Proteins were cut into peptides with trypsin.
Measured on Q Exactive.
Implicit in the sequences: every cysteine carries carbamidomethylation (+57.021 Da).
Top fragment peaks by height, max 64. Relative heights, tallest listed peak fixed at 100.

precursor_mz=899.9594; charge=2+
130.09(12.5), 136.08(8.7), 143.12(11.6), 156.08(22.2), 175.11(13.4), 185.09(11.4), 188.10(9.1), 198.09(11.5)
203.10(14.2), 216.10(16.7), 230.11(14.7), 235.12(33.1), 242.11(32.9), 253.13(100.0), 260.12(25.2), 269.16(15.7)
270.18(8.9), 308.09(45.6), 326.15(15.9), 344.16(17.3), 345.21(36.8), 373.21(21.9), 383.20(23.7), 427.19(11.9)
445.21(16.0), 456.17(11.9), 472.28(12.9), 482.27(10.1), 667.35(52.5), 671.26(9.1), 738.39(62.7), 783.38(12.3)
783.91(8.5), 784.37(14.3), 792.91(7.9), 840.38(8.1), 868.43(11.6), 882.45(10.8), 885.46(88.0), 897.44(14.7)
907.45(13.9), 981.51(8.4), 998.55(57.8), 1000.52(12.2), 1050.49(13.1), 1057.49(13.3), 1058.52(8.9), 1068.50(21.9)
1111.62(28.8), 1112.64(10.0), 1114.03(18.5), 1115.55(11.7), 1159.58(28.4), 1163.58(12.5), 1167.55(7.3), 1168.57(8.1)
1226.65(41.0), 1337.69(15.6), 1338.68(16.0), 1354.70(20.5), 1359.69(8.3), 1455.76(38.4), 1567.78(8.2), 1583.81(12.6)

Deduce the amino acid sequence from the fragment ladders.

Precursor m/z = 899.9594, charge = 2+, neutral mass = 1797.904 Da.

y ladder (C-terminus first), start = water + proton (19.018):
y2 269.16: +250.14 = a gap, perhaps H + L/I
y3 383.20: +114.04 = N
y4 482.27: +99.07 = V
y6 667.35: +185.08 = a gap, perhaps A + N, or G + Q
y7 738.39: +71.04 = A
y8 885.46: +147.07 = F
y9 998.55: +113.09 = L/I
y10 1111.62: +113.07 = L/I
y11 1226.65: +115.03 = D
y12 1354.70: +128.05 = Q
y13 1455.76: +101.06 = T
y14 1583.81: +128.05 = Q
Gap between the last y ion and the whole peptide (MH+): 215.10 = a gap, perhaps N + T, or Q + S

From a start of one proton (1.007), the b ions read from the N-terminal end:
b2 216.10: +215.09 = a gap, perhaps N + T, or Q + S
b3 344.16: +128.06 = Q
b4 445.21: +101.05 = T

These steps get as far as (215.09 Da)QTQDLLFA(185.08 Da)VN(250.14 Da), leaving the gaps open. Any L could be I.

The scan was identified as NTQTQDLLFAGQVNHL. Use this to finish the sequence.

215.09 = NT (calculated 215.091)
185.08 = GQ (calculated 185.080)
250.14 = HL (calculated 250.143)
Calculated mass 1797.901 Da; observed 1797.904 Da.

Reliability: 99%
Ion assignments: 269.16 -> y(2), 383.20 -> y(3), 482.27 -> y(4), 667.35 -> y(6), 738.39 -> y(7), 885.46 -> y(8), 998.55 -> y(9), 1111.62 -> y(10), 1226.65 -> y(11), 1354.70 -> y(12), 1455.76 -> y(13), 1583.81 -> y(14), 216.10 -> b(2), 344.16 -> b(3), 445.21 -> b(4), 868.43 -> y(8)-NH3, 981.51 -> y(9)-NH3, 1337.69 -> y(12)-NH3, 783.91 -> y(14)-NH3(2+), 198.09 -> b(2)-H2O, 326.15 -> b(3)-H2O, 427.19 -> b(4)-H2O, 671.26 -> b(6)-NH3, 897.44 -> b(8)-NH3, 1115.55 -> b(10)-NH3, 188.10 -> a(2), 230.11 -> internal TQ, 1338.68 -> y(12)-NH3 isotope